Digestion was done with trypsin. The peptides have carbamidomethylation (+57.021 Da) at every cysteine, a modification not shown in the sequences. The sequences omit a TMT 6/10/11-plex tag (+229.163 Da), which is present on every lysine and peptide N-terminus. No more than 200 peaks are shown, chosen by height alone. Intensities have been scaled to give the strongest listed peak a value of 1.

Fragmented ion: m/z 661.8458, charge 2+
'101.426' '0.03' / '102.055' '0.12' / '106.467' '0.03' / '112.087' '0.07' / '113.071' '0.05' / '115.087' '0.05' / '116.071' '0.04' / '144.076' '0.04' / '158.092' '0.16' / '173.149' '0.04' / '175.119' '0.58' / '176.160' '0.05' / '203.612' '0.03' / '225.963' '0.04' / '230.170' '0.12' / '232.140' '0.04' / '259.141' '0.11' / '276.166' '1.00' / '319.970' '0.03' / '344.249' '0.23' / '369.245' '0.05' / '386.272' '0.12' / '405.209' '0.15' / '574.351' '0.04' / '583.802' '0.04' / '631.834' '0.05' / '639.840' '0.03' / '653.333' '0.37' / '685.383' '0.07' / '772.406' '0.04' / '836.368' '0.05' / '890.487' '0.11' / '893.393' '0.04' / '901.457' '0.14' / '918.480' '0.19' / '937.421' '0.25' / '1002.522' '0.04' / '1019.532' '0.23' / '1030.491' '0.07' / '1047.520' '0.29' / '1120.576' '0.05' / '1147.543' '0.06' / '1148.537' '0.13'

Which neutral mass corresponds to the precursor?
The neutral mass is 1321.677 Da, from (m/z − 1.00728) × 2.

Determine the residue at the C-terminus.
Arginine [R].

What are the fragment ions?
175.119: y1 | 276.166: y2 | 405.209: y3 | 836.368: y7 | 937.421: y8 | 386.272: b1 | 574.351: b3 | 918.480: b6 | 1047.520: b7 | 158.092: y1-NH3 | 259.141: y2-NH3 | 685.383: b4-NH3 | 901.457: b6-NH3 | 1030.491: b7-NH3 | 890.487: a6 | 1019.532: a7 | 653.333: p-NH3++ | 102.055: imm. E | 112.087: imm. R-NH3 | 230.170: tag ion

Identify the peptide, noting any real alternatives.
RTSQSEETR
Probability correct: 0.99
Could also be: none

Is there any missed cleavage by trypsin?
1; cleavage was missed after R1.

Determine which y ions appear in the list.
y1, y2, y3, y7 and y8.

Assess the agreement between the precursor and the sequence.
With a calculated m/z of 661.8467, the error comes to -1.4 ppm.

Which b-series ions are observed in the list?
b1, b3, b6 and b7.